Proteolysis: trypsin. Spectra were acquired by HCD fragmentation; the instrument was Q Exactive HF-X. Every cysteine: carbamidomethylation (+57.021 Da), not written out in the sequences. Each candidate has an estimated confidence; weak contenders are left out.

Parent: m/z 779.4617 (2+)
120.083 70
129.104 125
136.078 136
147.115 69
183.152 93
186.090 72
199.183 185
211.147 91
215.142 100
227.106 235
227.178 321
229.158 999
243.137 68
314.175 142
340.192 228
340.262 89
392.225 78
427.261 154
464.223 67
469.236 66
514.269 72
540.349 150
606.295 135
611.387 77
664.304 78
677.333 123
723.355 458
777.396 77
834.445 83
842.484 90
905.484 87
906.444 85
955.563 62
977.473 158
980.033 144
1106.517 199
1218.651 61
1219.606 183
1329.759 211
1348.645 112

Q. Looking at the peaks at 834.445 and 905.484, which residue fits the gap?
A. The interval measures 71.039 and matches alanine (A), residue mass 71.037.

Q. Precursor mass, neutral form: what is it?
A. The neutral mass is 1556.909 Da, from (m/z − 1.00728) × 2.

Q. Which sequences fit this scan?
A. ILIAEIAGAGEKYPL
Probability correct: 99%

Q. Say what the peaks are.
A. 229.158 y2, 227.178 b2, 1329.759 b13, 199.183 a2, 427.261 internal LIAE, 540.349 b5, 314.175 internal IAE, 136.078 immonium Y, 211.147 y2-18, 340.262 b3, 905.484 y9, 834.445 y8, 392.225 y3, 186.090 internal GAG, 1218.651 y12

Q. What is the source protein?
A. Aldehyde-alcohol dehydrogenase (adhE, A0AAW9JXB7, Carnobacterium maltaromaticum), residues 333 to 347.